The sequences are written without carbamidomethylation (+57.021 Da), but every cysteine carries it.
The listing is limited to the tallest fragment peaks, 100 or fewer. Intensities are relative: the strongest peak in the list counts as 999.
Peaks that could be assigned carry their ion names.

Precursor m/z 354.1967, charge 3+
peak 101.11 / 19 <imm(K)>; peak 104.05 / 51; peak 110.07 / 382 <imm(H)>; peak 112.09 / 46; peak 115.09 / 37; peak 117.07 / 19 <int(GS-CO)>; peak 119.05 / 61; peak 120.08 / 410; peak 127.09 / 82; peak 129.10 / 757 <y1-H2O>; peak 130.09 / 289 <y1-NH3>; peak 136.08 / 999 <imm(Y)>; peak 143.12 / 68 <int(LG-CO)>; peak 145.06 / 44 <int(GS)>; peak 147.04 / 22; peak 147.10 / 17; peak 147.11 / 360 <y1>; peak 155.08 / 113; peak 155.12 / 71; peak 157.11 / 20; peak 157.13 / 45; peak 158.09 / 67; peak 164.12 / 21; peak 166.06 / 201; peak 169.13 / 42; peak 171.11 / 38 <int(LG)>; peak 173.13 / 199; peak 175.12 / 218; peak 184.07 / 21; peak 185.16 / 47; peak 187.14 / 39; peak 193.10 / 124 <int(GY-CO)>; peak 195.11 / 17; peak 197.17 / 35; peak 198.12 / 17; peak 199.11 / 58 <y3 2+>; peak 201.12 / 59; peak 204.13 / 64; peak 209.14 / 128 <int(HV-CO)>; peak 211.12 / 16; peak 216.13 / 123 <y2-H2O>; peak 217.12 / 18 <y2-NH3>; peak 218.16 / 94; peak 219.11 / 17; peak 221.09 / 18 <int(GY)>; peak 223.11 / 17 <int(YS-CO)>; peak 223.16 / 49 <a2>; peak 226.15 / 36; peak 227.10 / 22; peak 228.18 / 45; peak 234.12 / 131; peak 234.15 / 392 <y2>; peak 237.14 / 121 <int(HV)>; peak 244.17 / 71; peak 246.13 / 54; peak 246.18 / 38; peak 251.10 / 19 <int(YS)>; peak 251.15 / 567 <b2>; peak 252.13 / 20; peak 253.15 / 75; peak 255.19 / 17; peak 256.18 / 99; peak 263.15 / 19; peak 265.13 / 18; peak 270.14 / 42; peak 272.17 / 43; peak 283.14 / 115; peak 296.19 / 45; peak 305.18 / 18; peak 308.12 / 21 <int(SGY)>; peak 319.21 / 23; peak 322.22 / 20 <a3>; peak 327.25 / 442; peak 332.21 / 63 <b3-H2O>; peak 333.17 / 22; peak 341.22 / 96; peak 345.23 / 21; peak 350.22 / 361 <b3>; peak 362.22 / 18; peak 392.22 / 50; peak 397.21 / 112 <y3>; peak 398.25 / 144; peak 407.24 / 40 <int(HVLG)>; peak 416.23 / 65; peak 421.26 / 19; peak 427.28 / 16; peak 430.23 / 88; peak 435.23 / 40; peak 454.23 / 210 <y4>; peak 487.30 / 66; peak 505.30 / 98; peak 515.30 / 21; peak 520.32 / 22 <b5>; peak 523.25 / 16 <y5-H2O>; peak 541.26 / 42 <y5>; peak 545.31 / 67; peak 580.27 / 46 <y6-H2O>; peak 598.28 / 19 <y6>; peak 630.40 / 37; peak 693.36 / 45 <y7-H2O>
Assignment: IHVLGSGYSK
Match probability: 0.99
Other contenders: n/a
Chemical formula: C48H77N13O14
Error: -2.8 ppm
From protein: Sec14 cytosolic factor (NCU02263, Q7S5A2)
Location: 238-247
Protein's organism: Neurospora crassa
Order taken from the database: I1-H2

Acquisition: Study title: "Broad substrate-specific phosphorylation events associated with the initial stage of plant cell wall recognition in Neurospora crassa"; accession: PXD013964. Material from Neurospora crassa was analysed. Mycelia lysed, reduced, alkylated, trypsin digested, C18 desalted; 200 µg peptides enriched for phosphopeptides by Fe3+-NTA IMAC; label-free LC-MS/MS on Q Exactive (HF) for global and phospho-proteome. Protein digestion was performed with trypsin.